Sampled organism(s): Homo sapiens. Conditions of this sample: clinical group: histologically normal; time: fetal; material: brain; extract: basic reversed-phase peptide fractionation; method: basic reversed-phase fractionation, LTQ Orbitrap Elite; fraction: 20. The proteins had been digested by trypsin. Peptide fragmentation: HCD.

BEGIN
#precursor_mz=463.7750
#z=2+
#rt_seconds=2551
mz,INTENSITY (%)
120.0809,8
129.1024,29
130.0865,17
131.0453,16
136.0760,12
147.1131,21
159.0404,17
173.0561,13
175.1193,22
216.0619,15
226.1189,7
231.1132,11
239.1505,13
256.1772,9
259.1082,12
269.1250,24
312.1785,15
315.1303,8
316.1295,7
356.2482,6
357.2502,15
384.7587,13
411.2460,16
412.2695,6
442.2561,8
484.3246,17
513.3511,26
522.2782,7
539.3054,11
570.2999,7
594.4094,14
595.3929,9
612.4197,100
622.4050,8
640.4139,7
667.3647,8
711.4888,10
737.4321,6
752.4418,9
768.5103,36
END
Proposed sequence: [Carbamyl]-DGVVRPLK
Match confidence: almost certain
Modifications: carbamylation on the N-terminus | Chemical formula: C40H71N13O12 | Theoretical neutral mass: 925.5345 Da | Precursor error: +1.0 ppm | Species: Homo sapiens | Observed mass: 925.535 Da
Fragment matches: 129.1024 y1-H2O | 130.0865 y1-NH3 | 131.0453 a1 | 147.1131 y1 | 159.0404 b1 | 216.0619 b2 | 256.1772 internal-VR | 315.1303 b3 | 356.2482 y6 2+ | 357.2502 y3 | 384.7587 y7 2+ | 412.2695 internal-GVVR | 513.3511 y4 | 570.2999 b5 | 595.3929 y5-NH3 | 612.4197 y5 | 711.4888 y6 | 768.5103 y7